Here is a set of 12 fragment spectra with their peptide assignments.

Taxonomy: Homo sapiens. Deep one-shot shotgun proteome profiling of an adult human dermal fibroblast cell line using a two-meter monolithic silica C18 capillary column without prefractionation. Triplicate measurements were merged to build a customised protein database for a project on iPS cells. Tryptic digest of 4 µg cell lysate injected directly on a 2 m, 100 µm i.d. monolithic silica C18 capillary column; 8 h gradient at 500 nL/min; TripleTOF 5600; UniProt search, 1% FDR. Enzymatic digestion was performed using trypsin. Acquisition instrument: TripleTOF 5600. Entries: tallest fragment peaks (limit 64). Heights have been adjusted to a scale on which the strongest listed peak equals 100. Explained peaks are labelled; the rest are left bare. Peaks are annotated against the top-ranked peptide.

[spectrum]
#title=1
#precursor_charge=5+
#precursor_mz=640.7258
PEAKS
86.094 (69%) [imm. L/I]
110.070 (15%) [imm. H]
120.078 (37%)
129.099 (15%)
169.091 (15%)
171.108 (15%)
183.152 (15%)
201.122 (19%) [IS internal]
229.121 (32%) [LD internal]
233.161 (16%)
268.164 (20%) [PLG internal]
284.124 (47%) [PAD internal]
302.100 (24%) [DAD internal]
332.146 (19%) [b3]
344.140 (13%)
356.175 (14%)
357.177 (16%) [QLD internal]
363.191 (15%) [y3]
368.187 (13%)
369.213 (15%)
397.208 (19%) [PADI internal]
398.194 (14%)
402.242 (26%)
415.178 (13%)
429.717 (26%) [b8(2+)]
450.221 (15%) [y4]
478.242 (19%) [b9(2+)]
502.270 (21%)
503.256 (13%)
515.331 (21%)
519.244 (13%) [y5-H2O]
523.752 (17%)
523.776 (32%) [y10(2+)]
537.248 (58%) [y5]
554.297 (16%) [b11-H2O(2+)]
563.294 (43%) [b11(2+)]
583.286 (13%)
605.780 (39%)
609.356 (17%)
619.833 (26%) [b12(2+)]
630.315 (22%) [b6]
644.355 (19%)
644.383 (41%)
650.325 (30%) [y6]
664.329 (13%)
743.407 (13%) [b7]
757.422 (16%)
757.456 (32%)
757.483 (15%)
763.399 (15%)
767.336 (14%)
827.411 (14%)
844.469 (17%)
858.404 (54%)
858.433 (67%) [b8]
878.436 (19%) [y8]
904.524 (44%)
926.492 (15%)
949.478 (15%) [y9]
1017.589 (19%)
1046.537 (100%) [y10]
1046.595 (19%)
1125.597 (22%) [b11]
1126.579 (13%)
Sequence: GHHVAQLDPLGILDADLDSSVPADIISSTDK [90%]
Molecular formula: C138H223N37O50
Monoisotopic mass: 3198.6045 Da
Explained intensity: 54%

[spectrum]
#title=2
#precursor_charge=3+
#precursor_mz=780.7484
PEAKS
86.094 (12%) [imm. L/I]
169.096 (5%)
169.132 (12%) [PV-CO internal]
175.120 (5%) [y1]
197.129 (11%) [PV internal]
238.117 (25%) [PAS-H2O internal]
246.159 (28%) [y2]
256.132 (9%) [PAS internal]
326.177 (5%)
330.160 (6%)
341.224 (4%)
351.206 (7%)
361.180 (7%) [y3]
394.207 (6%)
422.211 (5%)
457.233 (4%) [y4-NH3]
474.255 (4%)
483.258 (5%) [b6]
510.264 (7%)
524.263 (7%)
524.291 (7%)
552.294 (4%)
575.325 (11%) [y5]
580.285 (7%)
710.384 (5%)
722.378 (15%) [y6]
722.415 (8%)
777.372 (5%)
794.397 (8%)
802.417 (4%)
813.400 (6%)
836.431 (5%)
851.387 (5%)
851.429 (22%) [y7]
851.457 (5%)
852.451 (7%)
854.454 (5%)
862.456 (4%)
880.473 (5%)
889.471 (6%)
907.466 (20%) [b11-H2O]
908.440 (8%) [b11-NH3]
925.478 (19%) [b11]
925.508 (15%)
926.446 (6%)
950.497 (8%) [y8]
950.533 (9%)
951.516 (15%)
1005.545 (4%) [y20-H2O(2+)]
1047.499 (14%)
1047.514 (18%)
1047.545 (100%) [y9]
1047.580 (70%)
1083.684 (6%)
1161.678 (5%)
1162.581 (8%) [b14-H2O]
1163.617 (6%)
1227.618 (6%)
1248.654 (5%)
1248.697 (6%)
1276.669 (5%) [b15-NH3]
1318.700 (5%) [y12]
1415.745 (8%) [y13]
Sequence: ASGPGLNASGIPASLPVEFTIDAR [90%]
Molecular formula: C103H166N28O34
Monoisotopic mass: 2339.2121 Da
Explained intensity: 51%

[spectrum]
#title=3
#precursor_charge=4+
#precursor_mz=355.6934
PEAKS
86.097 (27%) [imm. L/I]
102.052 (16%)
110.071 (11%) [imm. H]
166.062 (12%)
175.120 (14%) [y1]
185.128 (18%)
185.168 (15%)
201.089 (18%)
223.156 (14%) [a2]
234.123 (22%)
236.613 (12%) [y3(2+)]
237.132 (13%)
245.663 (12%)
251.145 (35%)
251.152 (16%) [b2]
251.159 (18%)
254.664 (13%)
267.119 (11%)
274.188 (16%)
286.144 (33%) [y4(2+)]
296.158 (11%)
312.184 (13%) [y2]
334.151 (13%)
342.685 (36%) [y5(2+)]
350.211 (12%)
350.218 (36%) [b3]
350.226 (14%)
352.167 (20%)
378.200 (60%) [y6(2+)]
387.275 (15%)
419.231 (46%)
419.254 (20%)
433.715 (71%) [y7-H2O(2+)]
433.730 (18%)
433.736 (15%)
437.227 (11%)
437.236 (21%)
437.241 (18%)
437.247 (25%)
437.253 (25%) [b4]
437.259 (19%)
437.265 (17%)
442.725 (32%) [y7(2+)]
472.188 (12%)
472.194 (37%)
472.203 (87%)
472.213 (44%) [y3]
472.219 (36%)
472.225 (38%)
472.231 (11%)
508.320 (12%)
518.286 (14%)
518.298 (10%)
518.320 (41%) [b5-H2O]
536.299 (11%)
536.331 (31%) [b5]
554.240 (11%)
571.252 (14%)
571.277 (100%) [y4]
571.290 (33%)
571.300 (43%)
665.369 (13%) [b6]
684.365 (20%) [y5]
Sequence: LHVSVEALVC[Carbamidomethyl]HR [99%]
Molecular formula: C61H102N20O17S
Monoisotopic mass: 1418.7453 Da
Explained intensity: 42%

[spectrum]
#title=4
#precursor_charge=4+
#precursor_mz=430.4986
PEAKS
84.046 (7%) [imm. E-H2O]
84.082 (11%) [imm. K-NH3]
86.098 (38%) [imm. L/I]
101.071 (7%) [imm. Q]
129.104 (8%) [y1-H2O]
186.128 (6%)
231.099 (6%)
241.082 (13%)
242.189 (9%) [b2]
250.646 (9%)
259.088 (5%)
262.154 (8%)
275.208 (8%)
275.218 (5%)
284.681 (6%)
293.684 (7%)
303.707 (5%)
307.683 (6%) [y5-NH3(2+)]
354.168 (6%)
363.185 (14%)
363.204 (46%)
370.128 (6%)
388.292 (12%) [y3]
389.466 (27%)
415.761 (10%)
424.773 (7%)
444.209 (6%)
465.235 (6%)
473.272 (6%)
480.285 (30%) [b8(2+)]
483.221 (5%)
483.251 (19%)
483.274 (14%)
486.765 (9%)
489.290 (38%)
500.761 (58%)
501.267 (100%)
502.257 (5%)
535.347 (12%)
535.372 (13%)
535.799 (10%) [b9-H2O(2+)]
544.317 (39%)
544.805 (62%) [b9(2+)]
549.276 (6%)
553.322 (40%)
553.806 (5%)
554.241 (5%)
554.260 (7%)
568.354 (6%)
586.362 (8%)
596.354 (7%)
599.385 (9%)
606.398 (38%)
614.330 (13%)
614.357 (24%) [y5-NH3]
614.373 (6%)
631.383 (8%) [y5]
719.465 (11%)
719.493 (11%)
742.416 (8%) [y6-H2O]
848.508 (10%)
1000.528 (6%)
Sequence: KLYEQILAENEKLK [90%]
Molecular formula: C78H131N19O24
Monoisotopic mass: 1717.9614 Da
Explained intensity: 25%

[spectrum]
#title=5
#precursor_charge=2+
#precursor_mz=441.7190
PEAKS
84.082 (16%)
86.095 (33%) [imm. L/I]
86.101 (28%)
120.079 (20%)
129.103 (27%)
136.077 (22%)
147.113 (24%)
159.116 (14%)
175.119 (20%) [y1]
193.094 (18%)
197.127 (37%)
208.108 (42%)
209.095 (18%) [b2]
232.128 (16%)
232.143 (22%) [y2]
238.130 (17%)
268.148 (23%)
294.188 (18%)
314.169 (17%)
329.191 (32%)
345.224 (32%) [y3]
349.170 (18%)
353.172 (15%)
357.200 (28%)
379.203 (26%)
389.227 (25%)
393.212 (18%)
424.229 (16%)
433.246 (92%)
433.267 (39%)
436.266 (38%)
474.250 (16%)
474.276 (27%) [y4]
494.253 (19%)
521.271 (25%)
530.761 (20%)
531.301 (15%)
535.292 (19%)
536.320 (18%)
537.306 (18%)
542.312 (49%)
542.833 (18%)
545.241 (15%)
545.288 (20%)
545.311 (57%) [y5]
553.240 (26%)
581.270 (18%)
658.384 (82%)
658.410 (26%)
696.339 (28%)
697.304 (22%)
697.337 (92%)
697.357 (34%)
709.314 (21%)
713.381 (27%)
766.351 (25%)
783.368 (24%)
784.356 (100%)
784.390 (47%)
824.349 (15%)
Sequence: [Gln->pyro-Glu]-QPEAELGR [90%]
Molecular formula: C37H59N11O14
Monoisotopic mass: 881.4243 Da
Explained intensity: 12%

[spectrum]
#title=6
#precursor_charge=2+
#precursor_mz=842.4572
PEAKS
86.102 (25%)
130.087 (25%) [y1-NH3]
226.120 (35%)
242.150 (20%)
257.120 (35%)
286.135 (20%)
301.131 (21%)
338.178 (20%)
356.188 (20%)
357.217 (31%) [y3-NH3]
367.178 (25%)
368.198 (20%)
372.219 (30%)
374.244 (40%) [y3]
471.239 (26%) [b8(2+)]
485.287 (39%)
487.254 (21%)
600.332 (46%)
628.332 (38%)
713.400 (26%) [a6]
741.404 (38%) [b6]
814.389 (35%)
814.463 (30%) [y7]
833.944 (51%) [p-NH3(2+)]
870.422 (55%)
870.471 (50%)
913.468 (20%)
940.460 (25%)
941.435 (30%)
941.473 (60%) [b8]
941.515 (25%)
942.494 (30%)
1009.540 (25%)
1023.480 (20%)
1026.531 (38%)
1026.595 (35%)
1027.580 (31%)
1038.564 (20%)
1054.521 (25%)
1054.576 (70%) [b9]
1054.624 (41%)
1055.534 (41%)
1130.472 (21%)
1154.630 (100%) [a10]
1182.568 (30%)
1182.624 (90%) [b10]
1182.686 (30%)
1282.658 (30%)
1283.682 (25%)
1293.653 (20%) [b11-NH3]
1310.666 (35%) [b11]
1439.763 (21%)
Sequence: RQSQQLEALQQQVK [90%]
Molecular formula: C70H122N24O24
Monoisotopic mass: 1682.9064 Da
Explained intensity: 37%

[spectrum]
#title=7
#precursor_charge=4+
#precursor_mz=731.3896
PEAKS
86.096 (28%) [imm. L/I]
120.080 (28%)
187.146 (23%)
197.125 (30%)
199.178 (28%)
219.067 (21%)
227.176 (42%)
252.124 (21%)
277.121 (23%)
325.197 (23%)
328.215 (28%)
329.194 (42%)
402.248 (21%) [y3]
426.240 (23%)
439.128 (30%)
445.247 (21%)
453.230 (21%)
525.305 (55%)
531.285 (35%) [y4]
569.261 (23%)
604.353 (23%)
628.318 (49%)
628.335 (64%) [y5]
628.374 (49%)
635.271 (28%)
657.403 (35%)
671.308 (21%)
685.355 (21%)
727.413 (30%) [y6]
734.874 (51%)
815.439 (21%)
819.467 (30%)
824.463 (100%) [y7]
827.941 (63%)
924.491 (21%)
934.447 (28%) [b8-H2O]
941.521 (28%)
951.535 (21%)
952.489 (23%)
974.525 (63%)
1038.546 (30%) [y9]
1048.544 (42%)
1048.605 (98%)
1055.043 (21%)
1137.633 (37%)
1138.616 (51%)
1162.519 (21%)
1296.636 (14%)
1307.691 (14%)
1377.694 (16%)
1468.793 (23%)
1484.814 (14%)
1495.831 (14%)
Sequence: SVTIC[Carbamidomethyl]DYLPPHLVIYIDVPVPEVQR [90%]
Molecular formula: C135H212N32O38S
Monoisotopic mass: 2921.5361 Da
Explained intensity: 19%

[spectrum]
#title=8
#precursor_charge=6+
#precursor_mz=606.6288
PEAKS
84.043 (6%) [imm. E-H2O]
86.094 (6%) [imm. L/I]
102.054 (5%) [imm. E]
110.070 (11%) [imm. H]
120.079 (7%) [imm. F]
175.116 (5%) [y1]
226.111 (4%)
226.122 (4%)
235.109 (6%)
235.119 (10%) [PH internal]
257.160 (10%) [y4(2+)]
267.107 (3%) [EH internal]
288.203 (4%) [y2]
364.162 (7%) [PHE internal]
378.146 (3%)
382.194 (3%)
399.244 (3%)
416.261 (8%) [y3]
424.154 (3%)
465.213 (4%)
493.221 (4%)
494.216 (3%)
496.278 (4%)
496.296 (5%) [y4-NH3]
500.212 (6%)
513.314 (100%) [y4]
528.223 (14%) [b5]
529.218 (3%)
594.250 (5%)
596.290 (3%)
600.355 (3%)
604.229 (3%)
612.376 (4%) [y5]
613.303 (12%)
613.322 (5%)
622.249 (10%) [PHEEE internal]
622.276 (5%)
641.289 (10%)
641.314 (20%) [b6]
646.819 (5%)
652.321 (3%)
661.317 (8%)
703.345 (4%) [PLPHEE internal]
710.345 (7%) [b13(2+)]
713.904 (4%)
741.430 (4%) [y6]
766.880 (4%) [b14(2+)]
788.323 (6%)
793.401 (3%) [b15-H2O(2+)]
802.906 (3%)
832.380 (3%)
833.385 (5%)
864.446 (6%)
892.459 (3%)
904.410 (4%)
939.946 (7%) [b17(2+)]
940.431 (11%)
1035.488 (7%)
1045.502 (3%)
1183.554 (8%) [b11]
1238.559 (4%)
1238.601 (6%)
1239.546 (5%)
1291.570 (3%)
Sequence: FGGEHIPNSPFHVLAC[Carbamidomethyl]DPLPHEEEPSEVPQLR [90%]
Molecular formula: C162H240N44O50S
Monoisotopic mass: 3633.7311 Da
Explained intensity: 59%

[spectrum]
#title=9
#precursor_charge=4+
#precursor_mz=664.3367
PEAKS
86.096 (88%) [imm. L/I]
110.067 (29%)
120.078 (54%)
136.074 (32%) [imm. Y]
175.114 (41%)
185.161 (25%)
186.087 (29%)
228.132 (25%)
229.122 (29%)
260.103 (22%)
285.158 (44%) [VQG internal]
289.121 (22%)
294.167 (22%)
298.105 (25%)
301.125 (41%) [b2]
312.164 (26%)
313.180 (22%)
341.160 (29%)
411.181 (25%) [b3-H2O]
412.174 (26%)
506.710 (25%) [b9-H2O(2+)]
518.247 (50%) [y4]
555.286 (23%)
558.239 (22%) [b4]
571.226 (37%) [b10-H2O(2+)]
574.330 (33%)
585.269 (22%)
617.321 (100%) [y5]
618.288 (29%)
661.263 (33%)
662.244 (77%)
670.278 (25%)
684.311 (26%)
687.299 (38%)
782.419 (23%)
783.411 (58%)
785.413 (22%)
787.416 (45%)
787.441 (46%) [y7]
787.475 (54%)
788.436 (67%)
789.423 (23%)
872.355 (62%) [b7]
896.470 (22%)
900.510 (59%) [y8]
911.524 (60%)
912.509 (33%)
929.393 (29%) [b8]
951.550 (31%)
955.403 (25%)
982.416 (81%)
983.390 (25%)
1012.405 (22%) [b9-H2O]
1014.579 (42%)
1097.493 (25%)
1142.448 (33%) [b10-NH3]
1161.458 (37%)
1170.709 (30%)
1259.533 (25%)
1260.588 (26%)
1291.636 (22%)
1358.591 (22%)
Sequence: HYQEEGQGTEVVQGVLLGLVVEDR [90%]
Molecular formula: C115H184N32O40
Monoisotopic mass: 2653.3348 Da
Explained intensity: 32%

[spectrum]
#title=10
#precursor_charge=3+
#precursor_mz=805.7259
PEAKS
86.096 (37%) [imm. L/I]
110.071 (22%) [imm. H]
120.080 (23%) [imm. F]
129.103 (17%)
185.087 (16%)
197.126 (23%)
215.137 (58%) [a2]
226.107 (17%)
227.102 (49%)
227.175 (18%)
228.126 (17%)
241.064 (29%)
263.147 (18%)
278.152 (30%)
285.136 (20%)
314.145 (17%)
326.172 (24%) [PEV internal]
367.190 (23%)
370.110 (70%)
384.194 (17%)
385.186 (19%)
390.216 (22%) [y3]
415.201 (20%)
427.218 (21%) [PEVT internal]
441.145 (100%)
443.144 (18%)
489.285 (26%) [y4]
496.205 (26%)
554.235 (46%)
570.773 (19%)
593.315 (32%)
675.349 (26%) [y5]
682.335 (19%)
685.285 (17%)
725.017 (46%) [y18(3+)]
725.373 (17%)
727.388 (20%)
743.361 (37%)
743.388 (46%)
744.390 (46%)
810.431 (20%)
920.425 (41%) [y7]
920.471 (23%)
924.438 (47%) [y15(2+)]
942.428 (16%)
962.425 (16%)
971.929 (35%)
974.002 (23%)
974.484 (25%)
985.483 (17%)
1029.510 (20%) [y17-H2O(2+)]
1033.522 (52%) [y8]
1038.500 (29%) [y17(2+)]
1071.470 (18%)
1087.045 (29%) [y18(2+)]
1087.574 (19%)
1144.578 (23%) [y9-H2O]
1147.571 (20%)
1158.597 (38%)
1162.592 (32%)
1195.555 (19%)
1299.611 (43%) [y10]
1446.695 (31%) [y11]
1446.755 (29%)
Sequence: ELPEVTNSVFHEINMWVSQR [99%]
Molecular formula: C107H163N29O33S
Monoisotopic mass: 2414.1689 Da
Explained intensity: 34%

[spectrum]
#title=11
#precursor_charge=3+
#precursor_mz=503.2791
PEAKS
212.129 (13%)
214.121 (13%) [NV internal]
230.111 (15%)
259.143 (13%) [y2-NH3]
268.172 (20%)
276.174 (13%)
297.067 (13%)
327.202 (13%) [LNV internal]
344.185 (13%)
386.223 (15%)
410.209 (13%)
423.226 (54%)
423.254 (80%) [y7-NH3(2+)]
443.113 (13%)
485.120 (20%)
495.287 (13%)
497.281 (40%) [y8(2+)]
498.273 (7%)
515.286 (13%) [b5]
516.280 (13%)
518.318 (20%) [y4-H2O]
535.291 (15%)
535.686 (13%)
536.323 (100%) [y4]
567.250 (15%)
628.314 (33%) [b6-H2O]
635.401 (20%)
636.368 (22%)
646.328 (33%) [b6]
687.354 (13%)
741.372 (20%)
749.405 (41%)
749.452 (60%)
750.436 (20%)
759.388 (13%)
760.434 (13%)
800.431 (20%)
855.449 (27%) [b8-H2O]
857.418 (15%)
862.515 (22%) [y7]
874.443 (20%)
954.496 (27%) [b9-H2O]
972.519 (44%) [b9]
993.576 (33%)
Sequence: ATLTQMLNVIFTR [90%]
Molecular formula: C67H114N18O19S
Monoisotopic mass: 1506.8228 Da
Explained intensity: 45%

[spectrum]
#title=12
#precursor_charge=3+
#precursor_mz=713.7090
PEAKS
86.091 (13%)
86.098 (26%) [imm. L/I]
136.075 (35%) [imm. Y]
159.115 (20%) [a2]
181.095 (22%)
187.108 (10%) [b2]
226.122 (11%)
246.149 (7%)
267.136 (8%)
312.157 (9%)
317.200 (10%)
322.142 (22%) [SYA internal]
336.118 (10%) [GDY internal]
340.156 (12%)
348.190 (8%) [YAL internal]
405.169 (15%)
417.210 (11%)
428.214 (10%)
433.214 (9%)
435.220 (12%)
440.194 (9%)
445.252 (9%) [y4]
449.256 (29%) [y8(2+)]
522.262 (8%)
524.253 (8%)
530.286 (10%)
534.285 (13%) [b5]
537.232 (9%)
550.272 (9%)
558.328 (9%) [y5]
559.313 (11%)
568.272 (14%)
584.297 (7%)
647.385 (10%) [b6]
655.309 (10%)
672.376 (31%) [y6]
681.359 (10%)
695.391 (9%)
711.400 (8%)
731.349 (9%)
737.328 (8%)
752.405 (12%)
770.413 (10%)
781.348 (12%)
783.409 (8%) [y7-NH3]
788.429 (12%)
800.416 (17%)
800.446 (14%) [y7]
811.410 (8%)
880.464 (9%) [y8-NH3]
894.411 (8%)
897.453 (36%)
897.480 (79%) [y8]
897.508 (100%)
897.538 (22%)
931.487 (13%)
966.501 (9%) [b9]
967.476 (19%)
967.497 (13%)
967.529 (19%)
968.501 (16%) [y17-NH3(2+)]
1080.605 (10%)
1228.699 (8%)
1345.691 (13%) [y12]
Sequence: VSYALLFGDYLPQNIQAAR [99%]
Molecular formula: C99H151N25O28
Monoisotopic mass: 2138.1160 Da
Explained intensity: 39%